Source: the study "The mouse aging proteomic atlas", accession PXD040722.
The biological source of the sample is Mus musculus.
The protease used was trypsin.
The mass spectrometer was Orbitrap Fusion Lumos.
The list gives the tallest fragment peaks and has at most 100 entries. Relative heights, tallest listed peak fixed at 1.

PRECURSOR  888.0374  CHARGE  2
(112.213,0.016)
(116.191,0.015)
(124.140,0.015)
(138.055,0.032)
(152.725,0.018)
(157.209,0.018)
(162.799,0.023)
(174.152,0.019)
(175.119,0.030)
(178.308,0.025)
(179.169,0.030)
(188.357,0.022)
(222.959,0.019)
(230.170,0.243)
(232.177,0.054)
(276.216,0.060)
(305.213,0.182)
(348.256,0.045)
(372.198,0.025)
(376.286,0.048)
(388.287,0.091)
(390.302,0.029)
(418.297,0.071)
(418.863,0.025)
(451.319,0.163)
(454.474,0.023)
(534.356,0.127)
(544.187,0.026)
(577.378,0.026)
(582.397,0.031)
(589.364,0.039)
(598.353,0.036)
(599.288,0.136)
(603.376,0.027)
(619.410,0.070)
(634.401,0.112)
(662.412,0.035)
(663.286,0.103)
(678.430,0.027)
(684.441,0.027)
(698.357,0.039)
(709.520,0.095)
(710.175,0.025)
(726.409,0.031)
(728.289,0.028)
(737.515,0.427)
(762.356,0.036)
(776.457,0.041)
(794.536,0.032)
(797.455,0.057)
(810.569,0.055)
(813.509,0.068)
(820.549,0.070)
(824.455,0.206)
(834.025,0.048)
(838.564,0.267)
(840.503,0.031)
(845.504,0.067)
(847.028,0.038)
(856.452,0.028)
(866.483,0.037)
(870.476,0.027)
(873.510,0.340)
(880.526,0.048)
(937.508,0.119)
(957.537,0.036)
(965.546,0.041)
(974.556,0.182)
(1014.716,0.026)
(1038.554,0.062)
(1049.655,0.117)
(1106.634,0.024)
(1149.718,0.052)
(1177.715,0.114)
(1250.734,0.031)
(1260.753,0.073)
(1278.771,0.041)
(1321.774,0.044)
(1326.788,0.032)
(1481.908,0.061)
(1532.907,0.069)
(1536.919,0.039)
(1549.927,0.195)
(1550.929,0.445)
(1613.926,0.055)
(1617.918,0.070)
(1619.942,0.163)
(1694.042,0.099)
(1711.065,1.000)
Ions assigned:
ion	m/z
y1	451.319
y2	598.353
y3	726.409
y5	937.508
y6	1038.554
b1	737.515
b2	838.564
b4	1049.655
b5	1177.715
b5^2	589.364
y2-CH4SO	534.356
y3-CH4SO	662.412
y4-CH4SO	776.457
y5-CH4SO	873.510
y6-CH4SO	974.556
b2-H2O	820.549
b6-CH4SO	1260.753
a1	709.520
a2	810.569
a5	1149.718
tag ion	305.213
Best hit: [TMTpro]-K[TMTpro]TPNQM[Oxidation]K[TMTpro] (98%)
Mods: a TMTpro tag on the N-terminus, a TMTpro tag on K1, oxidation on M6 and a TMTpro tag on K7 | Elemental formula: C59[13C]21H138N14[15N]6O21S | Monoisotopic mass: 1774.0593 Da | Share of listed intensity explained: 35% | Backbone bonds with an ion: 5 of 6 | Organism: Mus musculus | Measured neutral mass: 1774.060 Da